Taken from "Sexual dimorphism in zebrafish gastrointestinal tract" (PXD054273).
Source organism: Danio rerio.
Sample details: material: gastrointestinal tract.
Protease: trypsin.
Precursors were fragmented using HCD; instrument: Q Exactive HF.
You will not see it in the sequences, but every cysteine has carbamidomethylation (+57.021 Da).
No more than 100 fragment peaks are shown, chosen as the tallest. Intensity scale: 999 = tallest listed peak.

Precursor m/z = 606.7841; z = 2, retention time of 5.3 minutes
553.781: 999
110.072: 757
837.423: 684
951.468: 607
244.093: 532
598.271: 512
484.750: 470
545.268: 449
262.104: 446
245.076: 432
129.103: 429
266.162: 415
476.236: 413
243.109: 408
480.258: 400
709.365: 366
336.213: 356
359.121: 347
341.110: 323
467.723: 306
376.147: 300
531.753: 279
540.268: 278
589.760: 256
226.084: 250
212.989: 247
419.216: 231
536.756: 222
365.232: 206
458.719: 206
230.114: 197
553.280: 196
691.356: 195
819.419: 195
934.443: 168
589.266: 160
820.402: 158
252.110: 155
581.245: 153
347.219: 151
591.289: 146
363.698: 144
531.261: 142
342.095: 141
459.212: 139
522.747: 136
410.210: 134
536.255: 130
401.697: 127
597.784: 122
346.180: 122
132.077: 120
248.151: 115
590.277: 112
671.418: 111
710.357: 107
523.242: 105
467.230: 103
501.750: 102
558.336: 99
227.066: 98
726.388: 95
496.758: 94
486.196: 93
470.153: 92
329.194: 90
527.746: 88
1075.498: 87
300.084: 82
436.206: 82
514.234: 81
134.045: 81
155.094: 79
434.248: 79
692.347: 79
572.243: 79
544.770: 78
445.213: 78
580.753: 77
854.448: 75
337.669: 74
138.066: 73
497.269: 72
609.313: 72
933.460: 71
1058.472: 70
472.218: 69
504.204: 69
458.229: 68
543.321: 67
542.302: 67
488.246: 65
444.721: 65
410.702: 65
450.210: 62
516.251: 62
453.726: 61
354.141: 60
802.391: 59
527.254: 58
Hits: {"HKVDQTQNQD": "very strong"}
Calculated monoisotopic mass: 1211.5531 Da | Error: +0.5 ppm | Neutral mass: 1211.554 Da
Ions assigned:
- 134.045: y1
- 262.104: y2
- 376.147: y3
- 504.204: y4
- 1075.498: y9
- 266.162: b2
- 365.232: b3
- 480.258: b4
- 709.365: b6
- 837.423: b7
- 419.216: b7++
- 951.468: b8
- 476.236: b8++
- 540.268: b9++
- 244.093: y2-H2O
- 245.076: y2-NH3
- 359.121: y3-NH3
- 486.196: y4-H2O
- 1058.472: y9-NH3
- 248.151: b2-H2O
- 347.219: b3-H2O
- 591.289: b5-NH3
- 691.356: b6-H2O
- 346.180: b6-H2O++
- 819.419: b7-H2O
- 820.402: b7-NH3
- 410.210: b7-H2O++
- 410.702: b7-NH3++
- 933.460: b8-H2O
- 934.443: b8-NH3
- 467.230: b8-H2O++
- 467.723: b8-NH3++
- 531.261: b9-H2O++
- 531.753: b9-NH3++
- 597.784: precursor-H2O++
- 598.271: precursor-NH3++
- 230.114: int QT
- 243.109: int QN
- 472.218: int QTQN
- 110.072: H immonium